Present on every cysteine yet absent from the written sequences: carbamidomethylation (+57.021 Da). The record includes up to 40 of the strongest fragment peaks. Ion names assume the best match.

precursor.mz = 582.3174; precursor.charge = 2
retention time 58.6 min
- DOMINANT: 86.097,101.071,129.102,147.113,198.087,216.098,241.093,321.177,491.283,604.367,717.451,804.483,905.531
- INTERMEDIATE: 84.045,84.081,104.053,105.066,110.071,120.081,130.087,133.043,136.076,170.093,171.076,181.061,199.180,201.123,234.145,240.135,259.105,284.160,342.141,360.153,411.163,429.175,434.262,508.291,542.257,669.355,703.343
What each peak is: [(84.05, "immonium Q-17"), (84.08, "immonium K-17"), (86.10, "immonium L/I"), (101.07, "immonium Q"), (129.10, "y1-18"), (130.09, "y1-17"), (147.11, "y1"), (201.12, "SI internal"), (234.15, "y2"), (241.09, "b2-18"), (259.11, "b2"), (321.18, "y3"), (342.14, "b3-18"), (360.15, "b3"), (429.18, "b4-18"), (434.26, "y4"), (491.28, "y5"), (508.29, "y10-18^2"), (542.26, "b5-18"), (604.37, "y6"), (717.45, "y7"), (804.48, "y8"), (905.53, "y9")]
Assignment: [+43.0058]-SQTSILGLSSK
Probability: 99%
Could also be: none in contention
Elemental formula: C48H86N14O19 | Precursor mass error: +0.8 ppm | Matched intensity: 76% | Bonds covered: 9 of 10 | Source protein: Zinc finger protein 462 (ZNF462, Q96JM2) | Protein positions: 658-668 | Taxon: Homo sapiens | Measured neutral mass: 1162.620 Da | Order not shown by the fragments: S1-Q2

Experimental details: Species of origin: Homo sapiens. The sample: strain: U2OS; treatment: untreated; time: 0 h; extract: His10-SUMO-2 conjugate purification (denaturing). Cleaved with trypsin. Fragmentation = HCD.